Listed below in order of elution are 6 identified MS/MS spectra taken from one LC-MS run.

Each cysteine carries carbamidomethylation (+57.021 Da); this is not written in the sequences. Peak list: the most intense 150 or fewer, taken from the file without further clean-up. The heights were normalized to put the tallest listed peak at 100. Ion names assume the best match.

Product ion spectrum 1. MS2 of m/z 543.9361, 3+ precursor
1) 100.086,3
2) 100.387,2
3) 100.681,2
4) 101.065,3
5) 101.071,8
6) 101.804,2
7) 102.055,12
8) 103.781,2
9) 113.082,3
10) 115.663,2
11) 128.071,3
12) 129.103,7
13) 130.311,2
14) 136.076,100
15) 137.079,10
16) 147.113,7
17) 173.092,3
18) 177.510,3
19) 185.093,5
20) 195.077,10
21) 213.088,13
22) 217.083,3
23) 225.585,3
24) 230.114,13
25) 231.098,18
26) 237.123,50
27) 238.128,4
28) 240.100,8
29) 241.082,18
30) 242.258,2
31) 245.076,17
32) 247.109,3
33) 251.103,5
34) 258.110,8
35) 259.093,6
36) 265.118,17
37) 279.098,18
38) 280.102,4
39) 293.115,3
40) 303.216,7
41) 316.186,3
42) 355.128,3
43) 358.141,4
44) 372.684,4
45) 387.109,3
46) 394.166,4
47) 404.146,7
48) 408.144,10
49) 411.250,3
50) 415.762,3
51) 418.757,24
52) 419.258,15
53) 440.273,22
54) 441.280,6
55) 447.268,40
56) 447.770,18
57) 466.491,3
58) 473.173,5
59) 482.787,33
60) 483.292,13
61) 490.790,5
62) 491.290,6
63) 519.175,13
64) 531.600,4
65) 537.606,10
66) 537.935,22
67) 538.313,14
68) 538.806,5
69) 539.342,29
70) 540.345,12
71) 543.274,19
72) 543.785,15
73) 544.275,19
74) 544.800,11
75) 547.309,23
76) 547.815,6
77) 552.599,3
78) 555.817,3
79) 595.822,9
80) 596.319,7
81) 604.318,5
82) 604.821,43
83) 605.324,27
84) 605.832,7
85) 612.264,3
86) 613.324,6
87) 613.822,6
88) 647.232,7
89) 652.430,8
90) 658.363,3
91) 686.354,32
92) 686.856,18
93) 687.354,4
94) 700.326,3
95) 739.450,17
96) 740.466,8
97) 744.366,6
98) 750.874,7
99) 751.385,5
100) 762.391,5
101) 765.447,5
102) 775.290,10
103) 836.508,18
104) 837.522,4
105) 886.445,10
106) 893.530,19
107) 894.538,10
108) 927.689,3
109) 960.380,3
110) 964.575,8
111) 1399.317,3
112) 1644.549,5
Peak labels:
147.113 y1
303.216 y2
440.273 y3
539.342 y4
652.430 y5
739.450 y6
836.508 y7
418.757 y7^2+
893.530 y8
447.268 y8^2+
964.575 y9
482.787 y9^2+
547.309 y10^2+
604.821 y11^2+
686.354 y12^2+
750.874 y13^2+
258.110 b2
129.103 y1-H2O
595.822 y11-H2O^2+
240.100 b2-H2O
241.082 b2-NH3
404.146 b3-NH3
519.175 b4-NH3
647.232 b5-H2O
775.290 b7-H2O
101.071 a1
230.114 a2
537.606 precursor-H2O^3+
537.935 precursor-NH3^3+
185.093 internal PS
217.083 internal DE-CO
245.076 internal DE
251.103 internal YD-CO
265.118 internal EY-CO
279.098 internal YD
293.115 internal EY
102.055 imm E
136.076 imm Y
137.079 imm Y M+1
280.102 internal YD M+1
419.258 y7^2+ M+1
441.280 y3 M+1
447.770 y8^2+ M+1
483.292 y9^2+ M+1
540.345 y4 M+1
547.815 y10^2+ M+1
596.319 y11-H2O^2+ M+1
605.324 y11^2+ M+1
686.856 y12^2+ M+1
687.354 y12^2+ M+2
894.538 y8 M+1
Candidate: QEYDEAGPSIVHRK via the M+1 peak 90%
Chemical formula: C70H109N21O24 | Order taken from the database: none

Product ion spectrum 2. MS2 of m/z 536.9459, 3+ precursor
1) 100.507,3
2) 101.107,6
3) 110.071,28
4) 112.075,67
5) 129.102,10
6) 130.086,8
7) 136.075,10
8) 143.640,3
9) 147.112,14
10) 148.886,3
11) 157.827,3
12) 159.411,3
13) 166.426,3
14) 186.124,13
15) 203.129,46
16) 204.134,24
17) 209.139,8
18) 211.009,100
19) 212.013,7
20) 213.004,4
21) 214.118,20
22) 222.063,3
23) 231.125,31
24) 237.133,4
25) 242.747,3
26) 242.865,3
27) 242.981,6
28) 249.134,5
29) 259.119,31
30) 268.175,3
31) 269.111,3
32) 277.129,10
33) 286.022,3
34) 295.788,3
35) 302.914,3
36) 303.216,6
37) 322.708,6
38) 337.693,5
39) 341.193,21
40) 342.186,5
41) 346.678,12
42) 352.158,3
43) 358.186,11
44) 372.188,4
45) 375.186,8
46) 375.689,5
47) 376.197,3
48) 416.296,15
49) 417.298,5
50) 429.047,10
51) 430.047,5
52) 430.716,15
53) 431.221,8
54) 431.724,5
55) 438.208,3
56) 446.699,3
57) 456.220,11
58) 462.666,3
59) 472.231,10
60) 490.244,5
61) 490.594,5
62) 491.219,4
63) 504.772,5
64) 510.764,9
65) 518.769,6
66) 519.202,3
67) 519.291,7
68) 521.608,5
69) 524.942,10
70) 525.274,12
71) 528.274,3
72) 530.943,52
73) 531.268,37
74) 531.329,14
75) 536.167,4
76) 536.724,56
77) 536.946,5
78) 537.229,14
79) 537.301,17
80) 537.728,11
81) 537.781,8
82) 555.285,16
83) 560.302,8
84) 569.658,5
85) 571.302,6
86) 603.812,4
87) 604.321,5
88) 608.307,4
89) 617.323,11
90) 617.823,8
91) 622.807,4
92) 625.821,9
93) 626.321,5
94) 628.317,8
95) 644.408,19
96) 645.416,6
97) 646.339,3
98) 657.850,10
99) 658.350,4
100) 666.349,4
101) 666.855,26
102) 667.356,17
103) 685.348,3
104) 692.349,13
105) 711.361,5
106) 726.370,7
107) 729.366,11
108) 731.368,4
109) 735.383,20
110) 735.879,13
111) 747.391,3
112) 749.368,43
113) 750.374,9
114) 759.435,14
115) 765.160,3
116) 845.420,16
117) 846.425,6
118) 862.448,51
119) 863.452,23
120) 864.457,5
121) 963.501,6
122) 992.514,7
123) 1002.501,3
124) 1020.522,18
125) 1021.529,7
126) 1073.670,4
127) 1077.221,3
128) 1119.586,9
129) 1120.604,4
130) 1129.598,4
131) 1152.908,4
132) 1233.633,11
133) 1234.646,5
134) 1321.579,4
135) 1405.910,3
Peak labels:
147.112 y1
341.193 y3
456.220 y4
555.285 y5
692.349 y6
346.678 y6^2+
749.368 y7
375.186 y7^2+
862.448 y8
963.501 y9
1020.522 y10
510.764 y10^2+
1119.586 y11
560.302 y11^2+
1233.633 y12
617.323 y12^2+
666.855 y13^2+
735.383 y14^2+
490.594 y14^3+
277.129 b2
376.197 b3
490.244 b4
646.339 b6
747.391 b7
129.102 y1-H2O
130.086 y1-NH3
186.124 y2-H2O
438.208 y4-H2O
731.368 y7-H2O
845.420 y8-NH3
1002.501 y10-H2O
608.307 y12-H2O^2+
657.850 y13-H2O^2+
726.370 y14-H2O^2+
259.119 b2-H2O
358.186 b3-H2O
472.231 b4-H2O
571.302 b5-H2O
628.317 b6-H2O
729.366 b7-H2O
518.769 b10-H2O^2+
625.821 b12-H2O^2+
112.075 a1
249.134 a2
530.943 precursor-H2O^3+
531.268 precursor-NH3^3+
536.946 precursor^3+
209.139 internal HV-CO
214.118 internal VN
237.133 internal HV
372.188 internal NVGT
101.107 imm K
110.071 imm H
375.689 y7^2+ M+1
617.823 y12^2+ M+1
626.321 b12-H2O^2+ M+1
658.350 y13-H2O^2+ M+1
667.356 y13^2+ M+1
735.879 y14^2+ M+1
750.374 y7 M+1
846.425 y8-NH3 M+1
863.452 y8 M+1
864.457 y8 M+2
1021.529 y10 M+1
1234.646 y12 M+1
Candidate: [Acetyl]-PHVNVGTIGHVDHGK 99%
Chemical formula: C70H109N23O21 | Precursor mass error: -0.6 ppm | Protein match: Elongation factor Tu, mitochondrial (TUFM, P49411) | Position in protein: 59-73 | Order taken from the database: H13-G14

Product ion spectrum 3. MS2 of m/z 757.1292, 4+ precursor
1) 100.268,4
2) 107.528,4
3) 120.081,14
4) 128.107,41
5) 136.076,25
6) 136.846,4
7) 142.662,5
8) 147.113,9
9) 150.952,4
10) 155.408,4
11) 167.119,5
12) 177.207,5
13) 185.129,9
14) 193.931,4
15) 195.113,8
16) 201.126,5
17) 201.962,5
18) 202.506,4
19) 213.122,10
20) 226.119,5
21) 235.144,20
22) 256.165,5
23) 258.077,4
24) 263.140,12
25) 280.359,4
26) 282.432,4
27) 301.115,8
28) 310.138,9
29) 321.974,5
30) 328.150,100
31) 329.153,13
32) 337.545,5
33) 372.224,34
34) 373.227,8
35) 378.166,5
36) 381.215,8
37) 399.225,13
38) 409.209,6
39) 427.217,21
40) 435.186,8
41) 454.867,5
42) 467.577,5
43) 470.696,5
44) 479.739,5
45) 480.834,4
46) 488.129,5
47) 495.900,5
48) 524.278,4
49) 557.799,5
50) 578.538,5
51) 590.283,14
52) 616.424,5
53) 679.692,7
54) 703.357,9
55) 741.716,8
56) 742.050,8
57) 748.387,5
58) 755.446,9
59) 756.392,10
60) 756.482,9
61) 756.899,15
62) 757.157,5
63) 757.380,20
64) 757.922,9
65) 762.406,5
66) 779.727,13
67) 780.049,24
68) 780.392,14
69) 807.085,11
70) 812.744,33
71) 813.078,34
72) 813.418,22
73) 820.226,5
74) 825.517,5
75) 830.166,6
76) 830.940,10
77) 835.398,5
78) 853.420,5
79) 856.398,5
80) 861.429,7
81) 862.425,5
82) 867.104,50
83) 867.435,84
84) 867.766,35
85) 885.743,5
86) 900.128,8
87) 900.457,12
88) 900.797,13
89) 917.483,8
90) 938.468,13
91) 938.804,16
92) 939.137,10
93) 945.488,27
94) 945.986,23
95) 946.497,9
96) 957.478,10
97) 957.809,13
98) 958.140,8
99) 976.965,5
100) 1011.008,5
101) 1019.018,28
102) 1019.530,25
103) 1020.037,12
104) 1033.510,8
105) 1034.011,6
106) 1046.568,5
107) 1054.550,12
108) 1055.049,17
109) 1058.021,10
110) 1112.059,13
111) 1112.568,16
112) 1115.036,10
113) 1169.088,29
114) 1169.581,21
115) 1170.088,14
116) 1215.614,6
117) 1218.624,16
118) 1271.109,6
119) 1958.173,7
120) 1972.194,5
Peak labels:
147.113 y1
372.224 y3
755.446 y7
762.406 y14^2+
830.940 y15^2+
945.488 y18^2+
1019.018 y19^2+
679.692 y19^3+
1054.550 y20^2+
703.357 y20^3+
1112.059 y21^2+
741.716 y21^3+
1169.088 y22^2+
779.727 y22^3+
1218.624 y23^2+
812.744 y23^3+
867.104 y24^3+
900.128 y25^3+
938.468 y26^3+
957.478 y27^3+
213.122 b2
328.150 b3
427.217 b4
590.283 b5
1271.109 b24^2+
195.113 b2-H2O
310.138 b3-H2O
409.209 b4-H2O
856.398 b16-H2O^2+
128.107 a1
185.129 a2
399.225 a4
226.119 internal PQ
235.144 internal VY-CO
256.165 internal VGV
263.140 internal VY
301.115 internal NDA
378.166 internal DVY
435.186 internal GDVY
120.081 imm F
136.076 imm Y
329.153 b3 M+1
373.227 y3 M+1
742.050 y21^3+ M+1
813.078 y23^3+ M+1
813.418 y23^3+ M+2
867.435 y24^3+ M+1
867.766 y24^3+ M+2
900.457 y25^3+ M+1
900.797 y25^3+ M+2
938.804 y26^3+ M+1
939.137 y26^3+ M+2
945.986 y18^2+ M+1
957.809 y27^3+ M+1
958.140 y27^3+ M+2
1055.049 y20^2+ M+1
1112.568 y21^2+ M+1
1169.581 y22^2+ M+1
1170.088 y22^2+ M+2
Candidate: [Acetyl]-LGDVYVNDAFGTAHRAHSSMVGVNLPQK 99%
Chemical formula: C132H205N39O41S | Precursor mass error: +0.0 ppm | Protein match: Phosphoglycerate kinase 1 (PGK1, P00558) | Position in protein: 157-184 | Order taken from the database: G11-A13, R15-V21, G22-N24, P26-Q27

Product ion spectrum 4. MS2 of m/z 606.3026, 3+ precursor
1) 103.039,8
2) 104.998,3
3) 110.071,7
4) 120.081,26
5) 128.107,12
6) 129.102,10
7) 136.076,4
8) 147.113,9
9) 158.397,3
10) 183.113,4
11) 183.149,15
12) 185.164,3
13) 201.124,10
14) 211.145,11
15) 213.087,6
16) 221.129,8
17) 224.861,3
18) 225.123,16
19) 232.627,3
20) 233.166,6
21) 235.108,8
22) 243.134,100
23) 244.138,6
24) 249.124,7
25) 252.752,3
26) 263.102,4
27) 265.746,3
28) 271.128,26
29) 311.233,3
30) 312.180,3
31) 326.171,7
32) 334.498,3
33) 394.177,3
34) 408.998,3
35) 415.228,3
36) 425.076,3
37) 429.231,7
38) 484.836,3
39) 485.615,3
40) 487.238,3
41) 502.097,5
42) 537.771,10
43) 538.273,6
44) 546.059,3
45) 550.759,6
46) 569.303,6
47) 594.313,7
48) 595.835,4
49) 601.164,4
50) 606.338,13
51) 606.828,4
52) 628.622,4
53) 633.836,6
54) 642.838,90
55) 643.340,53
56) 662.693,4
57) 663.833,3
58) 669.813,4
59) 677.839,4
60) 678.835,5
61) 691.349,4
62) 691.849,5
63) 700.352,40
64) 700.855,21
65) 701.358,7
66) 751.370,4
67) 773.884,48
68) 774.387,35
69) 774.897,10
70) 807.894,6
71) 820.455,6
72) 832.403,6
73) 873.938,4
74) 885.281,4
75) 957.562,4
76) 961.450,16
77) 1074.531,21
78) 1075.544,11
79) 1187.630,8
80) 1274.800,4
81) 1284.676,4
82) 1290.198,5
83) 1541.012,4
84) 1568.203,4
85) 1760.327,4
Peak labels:
147.113 y1
832.403 y7
961.450 y8
1074.531 y9
537.771 y9^2+
1187.630 y10
594.313 y10^2+
1284.676 y11
642.838 y11^2+
700.352 y12^2+
773.884 y13^2+
271.128 b2
129.102 y1-H2O
633.836 y11-H2O^2+
691.349 y12-H2O^2+
243.134 a2
183.149 internal PI-CO
211.145 internal PI
213.087 internal DP
235.108 internal FD-CO
263.102 internal FD
326.171 internal DPI
110.071 imm H
120.081 imm F
136.076 imm Y
244.138 a2 M+1
538.273 y9^2+ M+1
643.340 y11^2+ M+1
691.849 y12-H2O^2+ M+1
700.855 y12^2+ M+1
701.358 y12^2+ M+2
774.387 y13^2+ M+1
1075.544 y9 M+1
Candidate: [Acetyl]-DLFDPIIEDRHGGYK 99%
Chemical formula: C82H121N21O26 | Precursor mass error: +3.7 ppm | Protein match: Creatine kinase B-type (CKB, P12277) | Position in protein: 87-101 | Order taken from the database: D1-L2, D9-Y14

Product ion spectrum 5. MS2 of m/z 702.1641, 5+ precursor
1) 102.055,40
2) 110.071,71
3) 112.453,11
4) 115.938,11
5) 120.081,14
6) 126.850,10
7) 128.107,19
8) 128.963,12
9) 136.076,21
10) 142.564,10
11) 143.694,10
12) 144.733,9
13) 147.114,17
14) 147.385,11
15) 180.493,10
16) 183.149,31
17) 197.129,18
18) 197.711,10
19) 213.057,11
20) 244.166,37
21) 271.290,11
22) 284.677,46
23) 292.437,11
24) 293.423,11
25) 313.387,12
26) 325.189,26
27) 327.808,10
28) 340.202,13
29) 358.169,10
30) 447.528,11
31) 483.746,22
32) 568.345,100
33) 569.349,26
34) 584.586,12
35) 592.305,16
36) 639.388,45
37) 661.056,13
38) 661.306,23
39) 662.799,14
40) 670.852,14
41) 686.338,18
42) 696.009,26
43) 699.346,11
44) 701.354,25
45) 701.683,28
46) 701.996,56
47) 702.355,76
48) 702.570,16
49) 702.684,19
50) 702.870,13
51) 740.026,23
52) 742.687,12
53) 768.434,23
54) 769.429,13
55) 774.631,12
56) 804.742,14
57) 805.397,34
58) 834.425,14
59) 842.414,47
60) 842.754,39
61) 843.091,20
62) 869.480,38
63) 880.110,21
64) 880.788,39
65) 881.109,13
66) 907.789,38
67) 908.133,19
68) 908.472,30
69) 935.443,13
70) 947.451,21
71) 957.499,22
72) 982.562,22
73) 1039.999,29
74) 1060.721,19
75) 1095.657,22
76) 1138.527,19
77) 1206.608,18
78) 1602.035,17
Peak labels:
147.114 y1
244.166 y2
568.345 y5
284.677 y5^2+
639.388 y6
768.434 y7
869.480 y8
982.562 y9
1095.657 y10
1206.608 b19^2+
804.742 b19^3+
340.202 y3-H2O
699.346 b5-H2O
128.107 a1
325.189 internal PLN
102.055 imm E
110.071 imm H
120.081 imm F
136.076 imm Y
569.349 y5 M+1
Candidate: [Acetyl]-IWHHTFYNELRVAPEEHPILLTEAPLNPK 90%
Chemical formula: C164H244N42O44 | Precursor mass error: -8.7 ppm | Order taken from the database: I1-I19, P25-N27

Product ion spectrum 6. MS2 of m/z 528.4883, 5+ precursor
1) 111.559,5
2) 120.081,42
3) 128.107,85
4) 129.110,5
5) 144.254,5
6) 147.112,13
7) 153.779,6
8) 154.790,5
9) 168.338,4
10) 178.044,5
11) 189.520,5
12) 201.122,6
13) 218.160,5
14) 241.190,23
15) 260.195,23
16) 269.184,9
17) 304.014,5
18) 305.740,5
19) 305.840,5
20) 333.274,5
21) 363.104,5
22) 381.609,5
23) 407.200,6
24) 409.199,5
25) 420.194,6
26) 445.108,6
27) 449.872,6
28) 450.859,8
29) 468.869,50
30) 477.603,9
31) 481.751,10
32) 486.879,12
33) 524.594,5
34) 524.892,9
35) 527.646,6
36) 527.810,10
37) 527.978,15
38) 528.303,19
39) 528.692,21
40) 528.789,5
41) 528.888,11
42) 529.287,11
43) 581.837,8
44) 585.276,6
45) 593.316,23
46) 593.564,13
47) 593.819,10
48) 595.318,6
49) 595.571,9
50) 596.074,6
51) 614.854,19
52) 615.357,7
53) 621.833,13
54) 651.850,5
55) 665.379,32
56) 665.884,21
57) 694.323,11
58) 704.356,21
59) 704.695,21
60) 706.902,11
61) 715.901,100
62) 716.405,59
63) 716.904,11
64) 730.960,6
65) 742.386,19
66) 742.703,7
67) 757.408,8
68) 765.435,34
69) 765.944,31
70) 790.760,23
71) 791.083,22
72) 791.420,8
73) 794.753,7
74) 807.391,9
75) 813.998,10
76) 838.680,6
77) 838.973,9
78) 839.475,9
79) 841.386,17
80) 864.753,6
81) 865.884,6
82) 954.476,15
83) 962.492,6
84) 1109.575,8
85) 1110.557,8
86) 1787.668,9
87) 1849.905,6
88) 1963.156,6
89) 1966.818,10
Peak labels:
147.112 y1
260.195 y2
614.854 y10^2+
665.379 y11^2+
715.901 y12^2+
477.603 y12^3+
765.435 y13^2+
838.973 y14^2+
790.760 y20^3+
269.184 b2
962.492 b8
481.751 b8^2+
1109.575 b9
706.902 y12-H2O^2+
128.107 a1
241.190 a2
524.892 precursor-H2O^5+
201.122 internal VT
120.081 imm F
129.110 a1 M+1
615.357 y10^2+ M+1
665.884 y11^2+ M+1
716.405 y12^2+ M+1
716.904 y12^2+ M+2
765.944 y13^2+ M+1
839.475 y14^2+ M+1
Candidate: [Acetyl]-ILTERGYSFVTTAEREIVRDIK 90%
Chemical formula: C117H192N32O37 | Precursor mass error: -2.8 ppm | Order taken from the database: I1-L2, T3-S8, A13-D20

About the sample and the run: Biological source: Homo sapiens. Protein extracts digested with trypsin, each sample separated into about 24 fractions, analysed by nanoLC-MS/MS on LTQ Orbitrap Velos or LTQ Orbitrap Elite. For digestion, trypsin was used. Fragmented by HCD.